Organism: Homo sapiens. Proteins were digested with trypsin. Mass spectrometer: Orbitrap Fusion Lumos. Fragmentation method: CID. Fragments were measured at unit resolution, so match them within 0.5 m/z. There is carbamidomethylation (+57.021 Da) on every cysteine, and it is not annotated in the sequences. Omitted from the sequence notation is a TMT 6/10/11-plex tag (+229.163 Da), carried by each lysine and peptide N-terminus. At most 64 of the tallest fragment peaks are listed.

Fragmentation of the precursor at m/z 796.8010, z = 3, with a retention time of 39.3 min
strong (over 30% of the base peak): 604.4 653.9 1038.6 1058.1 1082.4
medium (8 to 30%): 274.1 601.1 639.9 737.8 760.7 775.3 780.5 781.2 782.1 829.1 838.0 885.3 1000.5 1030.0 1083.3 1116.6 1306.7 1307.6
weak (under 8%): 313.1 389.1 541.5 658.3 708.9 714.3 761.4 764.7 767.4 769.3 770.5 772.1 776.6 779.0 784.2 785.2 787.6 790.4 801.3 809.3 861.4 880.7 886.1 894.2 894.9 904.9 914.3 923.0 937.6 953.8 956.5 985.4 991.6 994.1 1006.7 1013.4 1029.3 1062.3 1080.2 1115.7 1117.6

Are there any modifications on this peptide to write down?
No, there is none to report.

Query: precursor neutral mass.
2387.381 Da = 3 × (m/z − 1.00728).

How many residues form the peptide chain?
21 residues.

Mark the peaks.
274.1  y2
389.1  y3
601.1  y5
604.4  b10^2
653.9  b11^2
714.3  y6
737.8  b13^2
784.2  y7-17
801.3  y7
829.1  b15-18^2
838.0  b15^2
885.3  b16-18^2
914.3  y8
985.4  y9
994.1  y19^2
1000.5  b18^2
1030.0  y20^2
1058.1  b19^2
1082.4  y10
1083.3  y10 M+1
1306.7  b11
1307.6  b11 M+1

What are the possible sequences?
TAPARVPTLAVPAISLPDDVR (firm, 99%)

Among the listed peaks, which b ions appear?
b10, b11, b13, b15, b18 and b19.